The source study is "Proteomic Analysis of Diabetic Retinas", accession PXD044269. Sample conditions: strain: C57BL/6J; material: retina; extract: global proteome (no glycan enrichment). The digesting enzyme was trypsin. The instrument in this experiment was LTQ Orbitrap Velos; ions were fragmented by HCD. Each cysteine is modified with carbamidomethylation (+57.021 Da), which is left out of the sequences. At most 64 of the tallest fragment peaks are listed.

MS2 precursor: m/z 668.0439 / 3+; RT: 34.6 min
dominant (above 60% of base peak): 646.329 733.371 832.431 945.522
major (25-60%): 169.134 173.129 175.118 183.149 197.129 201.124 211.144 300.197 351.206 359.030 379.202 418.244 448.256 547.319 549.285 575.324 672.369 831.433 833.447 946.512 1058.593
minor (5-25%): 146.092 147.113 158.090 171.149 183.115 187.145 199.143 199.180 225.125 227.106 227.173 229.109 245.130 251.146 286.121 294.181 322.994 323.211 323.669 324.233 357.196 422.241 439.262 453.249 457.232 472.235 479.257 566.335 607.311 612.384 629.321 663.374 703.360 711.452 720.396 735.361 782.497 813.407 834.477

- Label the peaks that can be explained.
  175.118 y1 +R, 418.244 y4 +GVS, 549.285 y5 +M, 646.329 y6 +P, 323.669 y6^2+, 733.371 y7 +S, 832.431 y8 +V, 945.522 y9 +L, 1058.593 y10 +I, 225.125 b2 +[-17.0265]-QL, 379.202 b4 +GP, 575.324 b6 +PV, 831.433 b8 +QQ, 158.090 y1-17, 197.129 a2, 351.206 a4, 286.121 internal PMG, 294.181 internal PPV, 422.241 internal PPVQ, 453.249 internal PVQQ, 566.335 internal PVQQI

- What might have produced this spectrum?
  1. [-17.0265]-QLGPPVQQIILVSPMGVSR, confident, 99%